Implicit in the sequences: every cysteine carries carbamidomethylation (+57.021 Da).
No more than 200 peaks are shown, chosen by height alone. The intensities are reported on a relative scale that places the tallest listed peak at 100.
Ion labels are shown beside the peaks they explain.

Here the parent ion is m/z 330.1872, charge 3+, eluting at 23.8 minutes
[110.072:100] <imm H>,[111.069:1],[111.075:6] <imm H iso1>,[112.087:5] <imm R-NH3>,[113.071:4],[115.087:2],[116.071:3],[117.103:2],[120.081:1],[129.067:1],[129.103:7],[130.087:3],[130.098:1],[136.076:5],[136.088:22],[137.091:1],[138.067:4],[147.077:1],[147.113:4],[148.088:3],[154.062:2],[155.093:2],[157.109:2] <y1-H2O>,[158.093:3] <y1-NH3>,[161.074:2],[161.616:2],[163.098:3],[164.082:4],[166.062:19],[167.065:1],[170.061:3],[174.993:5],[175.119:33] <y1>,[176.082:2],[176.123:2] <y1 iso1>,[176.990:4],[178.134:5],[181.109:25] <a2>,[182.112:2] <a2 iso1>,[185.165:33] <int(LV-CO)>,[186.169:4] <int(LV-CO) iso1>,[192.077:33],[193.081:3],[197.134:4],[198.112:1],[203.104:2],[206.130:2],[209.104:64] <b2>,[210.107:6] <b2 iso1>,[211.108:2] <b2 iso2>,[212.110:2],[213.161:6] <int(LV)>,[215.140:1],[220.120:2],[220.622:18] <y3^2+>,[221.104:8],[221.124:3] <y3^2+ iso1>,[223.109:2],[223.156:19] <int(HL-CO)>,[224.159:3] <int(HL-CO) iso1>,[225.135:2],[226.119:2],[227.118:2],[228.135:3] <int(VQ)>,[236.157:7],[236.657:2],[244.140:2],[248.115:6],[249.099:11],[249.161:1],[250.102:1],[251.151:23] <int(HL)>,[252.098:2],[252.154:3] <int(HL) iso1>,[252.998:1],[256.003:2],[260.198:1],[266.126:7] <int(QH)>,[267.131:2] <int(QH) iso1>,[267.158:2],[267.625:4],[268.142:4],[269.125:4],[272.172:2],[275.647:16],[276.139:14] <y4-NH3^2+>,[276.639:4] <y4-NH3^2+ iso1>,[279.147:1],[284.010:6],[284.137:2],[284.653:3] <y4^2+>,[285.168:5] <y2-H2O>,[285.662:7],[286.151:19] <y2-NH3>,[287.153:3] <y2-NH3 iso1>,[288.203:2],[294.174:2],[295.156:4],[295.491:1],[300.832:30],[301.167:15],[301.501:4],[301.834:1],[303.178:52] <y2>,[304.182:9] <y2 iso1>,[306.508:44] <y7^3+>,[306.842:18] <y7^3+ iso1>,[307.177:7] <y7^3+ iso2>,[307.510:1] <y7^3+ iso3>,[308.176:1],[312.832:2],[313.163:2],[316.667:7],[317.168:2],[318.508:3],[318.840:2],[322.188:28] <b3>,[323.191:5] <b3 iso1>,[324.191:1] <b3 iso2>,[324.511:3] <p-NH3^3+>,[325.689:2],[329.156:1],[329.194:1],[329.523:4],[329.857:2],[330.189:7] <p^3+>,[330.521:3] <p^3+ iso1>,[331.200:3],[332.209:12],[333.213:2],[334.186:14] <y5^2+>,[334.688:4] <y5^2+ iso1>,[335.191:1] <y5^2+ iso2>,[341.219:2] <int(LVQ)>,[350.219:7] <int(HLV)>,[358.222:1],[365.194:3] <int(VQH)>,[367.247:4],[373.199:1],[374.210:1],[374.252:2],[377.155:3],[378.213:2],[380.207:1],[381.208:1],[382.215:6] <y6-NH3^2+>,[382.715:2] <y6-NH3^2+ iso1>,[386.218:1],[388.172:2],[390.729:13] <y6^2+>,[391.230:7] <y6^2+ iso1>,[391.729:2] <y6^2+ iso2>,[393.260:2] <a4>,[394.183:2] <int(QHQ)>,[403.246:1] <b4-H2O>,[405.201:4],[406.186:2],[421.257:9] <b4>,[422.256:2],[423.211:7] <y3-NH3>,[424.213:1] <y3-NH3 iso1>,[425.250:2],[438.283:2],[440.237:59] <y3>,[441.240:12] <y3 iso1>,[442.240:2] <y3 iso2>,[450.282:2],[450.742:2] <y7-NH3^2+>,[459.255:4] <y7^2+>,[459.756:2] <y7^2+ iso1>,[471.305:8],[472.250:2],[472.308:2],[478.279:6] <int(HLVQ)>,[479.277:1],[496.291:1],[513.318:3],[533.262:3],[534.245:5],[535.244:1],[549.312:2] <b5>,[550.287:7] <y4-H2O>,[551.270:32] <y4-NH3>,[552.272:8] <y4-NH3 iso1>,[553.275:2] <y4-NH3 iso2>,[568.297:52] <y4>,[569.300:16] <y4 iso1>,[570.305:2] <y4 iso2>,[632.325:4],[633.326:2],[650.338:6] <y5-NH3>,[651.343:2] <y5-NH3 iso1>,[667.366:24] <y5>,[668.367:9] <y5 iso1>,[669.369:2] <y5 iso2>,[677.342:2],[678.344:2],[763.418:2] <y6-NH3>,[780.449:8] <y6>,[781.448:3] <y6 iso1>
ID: AHLVQHQR
Estimated probability: 99%
Modified residues: none
Elemental formula: C42H69N17O11
Calculated mass: 987.5362 Da
Cleavages seen: 7 of 7
Neutral mass: 987.540 Da
Order taken from the database: none

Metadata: The sample is from Homo sapiens. Fragmentation = HCD.